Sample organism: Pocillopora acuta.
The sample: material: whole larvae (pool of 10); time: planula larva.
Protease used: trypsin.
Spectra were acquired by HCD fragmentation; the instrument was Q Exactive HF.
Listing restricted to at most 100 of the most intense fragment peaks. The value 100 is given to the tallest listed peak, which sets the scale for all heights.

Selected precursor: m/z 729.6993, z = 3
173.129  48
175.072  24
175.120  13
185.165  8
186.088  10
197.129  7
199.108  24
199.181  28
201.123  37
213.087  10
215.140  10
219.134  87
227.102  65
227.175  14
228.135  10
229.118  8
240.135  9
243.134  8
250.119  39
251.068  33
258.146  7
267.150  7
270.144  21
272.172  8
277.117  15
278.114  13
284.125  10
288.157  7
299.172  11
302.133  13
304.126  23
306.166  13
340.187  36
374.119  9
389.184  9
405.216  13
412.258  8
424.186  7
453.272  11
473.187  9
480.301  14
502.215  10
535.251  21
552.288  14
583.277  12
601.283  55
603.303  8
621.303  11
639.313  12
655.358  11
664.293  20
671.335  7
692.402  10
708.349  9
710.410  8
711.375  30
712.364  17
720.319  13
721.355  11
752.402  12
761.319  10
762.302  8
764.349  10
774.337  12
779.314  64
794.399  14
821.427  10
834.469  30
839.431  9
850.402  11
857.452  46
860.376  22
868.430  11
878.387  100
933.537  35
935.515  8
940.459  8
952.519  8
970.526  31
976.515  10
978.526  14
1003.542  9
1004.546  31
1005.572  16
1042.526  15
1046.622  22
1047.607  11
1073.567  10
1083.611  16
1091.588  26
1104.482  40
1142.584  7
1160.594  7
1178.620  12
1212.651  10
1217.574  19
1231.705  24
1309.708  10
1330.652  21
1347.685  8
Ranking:
  NYKEEDVPEILKEFFSSI (very high, 99%)
Mods: none; Formula: C101H151N21O33; Precursor mass error: -1.0 ppm; Matched intensity: 40%; Cleavages seen: 12 of 17; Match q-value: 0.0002; Observed mass: 2186.076 Da; Stretches of unproven order: N1-Y2, K3-E4, K12-E13, S17-I18
Interpreted peaks:
ion	m/z
b7	878.39
y2	219.13
b6	779.31
b9	1104.48
a2	250.12
y2-H2O	201.12
PEI internal	340.19
y8	970.53
b7-H2O	860.38
b11	1330.65
b4	535.25
b5	664.29
b10	1217.57
y9	1083.61
b13++	794.40
KEF internal	405.22
y3	306.17
b2	278.11
y11++	655.36
PEIL internal	453.27
y10	1212.65
y11	1309.71
KEED internal	502.22
EEDV internal	473.19
EED internal	374.12
b3-NH3	389.18
y7-H2O	839.43
PEILKE internal	710.41
b6-NH3	762.30
y8-H2O	952.52
y3-H2O	288.16
EFF internal	424.19